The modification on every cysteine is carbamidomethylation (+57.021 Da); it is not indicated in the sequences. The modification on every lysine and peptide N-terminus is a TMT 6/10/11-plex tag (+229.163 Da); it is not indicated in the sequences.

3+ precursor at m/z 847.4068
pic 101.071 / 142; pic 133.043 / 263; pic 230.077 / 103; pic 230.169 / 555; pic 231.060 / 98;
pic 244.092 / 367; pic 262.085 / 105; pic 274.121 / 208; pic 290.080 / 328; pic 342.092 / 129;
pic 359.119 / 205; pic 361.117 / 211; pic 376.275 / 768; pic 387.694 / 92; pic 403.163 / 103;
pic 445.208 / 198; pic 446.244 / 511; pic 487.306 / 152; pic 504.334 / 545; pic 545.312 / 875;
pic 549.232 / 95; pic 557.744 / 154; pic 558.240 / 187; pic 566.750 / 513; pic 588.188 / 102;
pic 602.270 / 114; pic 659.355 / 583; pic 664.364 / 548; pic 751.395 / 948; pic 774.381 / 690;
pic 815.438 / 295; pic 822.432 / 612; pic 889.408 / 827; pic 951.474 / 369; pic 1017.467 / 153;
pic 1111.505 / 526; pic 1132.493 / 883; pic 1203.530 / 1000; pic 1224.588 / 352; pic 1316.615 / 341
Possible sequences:
* SEVNDDQDAILCEASCQK [confident, 99%]
Modified residues: only the fixed ones
Calculated mass: 2539.1936 Da
Explained intensity: 88%
Bond coverage: 16 of 17
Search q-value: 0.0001
Source protein: Pygopus homolog 2 (PYGO2, Q9BRQ0)
Position in protein: 335-352
Peak labels: {"101.07": "imm(Q)", "133.04": "imm(C(cam))", "230.08": "internal ND", "230.17": "whole tag", "231.06": "internal DD", "244.09": "internal DQ", "262.09": "internal CE-CO", "274.12": "internal LC", "290.08": "internal CE", "359.12": "internal DDQ", "361.12": "internal CEA", "376.28": "y1", "403.16": "internal LCE", "446.24": "b2", "487.31": "y2-NH3", "504.33": "y2", "545.31": "b3", "659.36": "b4", "664.36": "y3", "751.40": "y4", "774.38": "b5", "822.43": "y5", "889.41": "b6", "951.47": "y6", "1017.47": "b7", "1111.51": "y7", "1132.49": "b8", "1203.53": "b9", "1224.59": "y8", "1316.62": "b10"}

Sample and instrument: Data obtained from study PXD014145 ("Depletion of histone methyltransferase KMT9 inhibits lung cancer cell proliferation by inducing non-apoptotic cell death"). Biological source: Homo sapiens. Experimental condition: strain: A549; material: cells; time: 3 days after transfection; medium: DMEM with 10% fetal calf serum; mixed conditions: siControl and siKMT9alpha knock-down, 4 replicates each. Protease used: trypsin. Spectra were acquired by HCD fragmentation; the instrument was Q Exactive.